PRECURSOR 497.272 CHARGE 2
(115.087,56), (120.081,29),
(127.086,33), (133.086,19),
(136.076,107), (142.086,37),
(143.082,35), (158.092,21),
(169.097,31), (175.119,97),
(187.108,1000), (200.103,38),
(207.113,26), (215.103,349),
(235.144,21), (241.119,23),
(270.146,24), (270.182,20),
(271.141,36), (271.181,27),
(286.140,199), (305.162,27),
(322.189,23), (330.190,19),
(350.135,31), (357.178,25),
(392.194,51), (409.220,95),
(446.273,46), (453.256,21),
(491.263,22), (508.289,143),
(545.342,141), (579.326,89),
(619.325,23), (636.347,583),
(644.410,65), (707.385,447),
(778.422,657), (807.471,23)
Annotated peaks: y1 +R = 175.119, y4 +TAV = 446.273, y5 +V = 545.342, y6 +V = 644.410, y7 +Y = 807.471, b3 +ADY = 350.135, y1-17 = 158.092, immonium Y = 136.076
Best match: ADYVVTAVR
Posterior probability: 0.90
Modifications: none
Monoisotopic mass: 992.5291 Da
Intensity explained: 11%
Bond coverage: 5 of 8
Species: Mycobacterium tuberculosis
Probable second peptide in the scan: DVAAGAVSFR, charge 2, m/z 496.76; its peaks: b2 = 215.103, b3 = 286.140, y2 = 322.189, b4 = 357.178, y3 = 409.220, y4 = 508.289, y5 = 579.326, y6 = 636.347, y7 = 707.385, y8 = 778.422

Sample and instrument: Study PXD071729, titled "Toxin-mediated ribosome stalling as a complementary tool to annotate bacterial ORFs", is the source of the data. The sample material stems from Mycobacterium tuberculosis H37Rv. Peptides were produced with trypsin as the protease. The data come from Orbitrap Eclipse.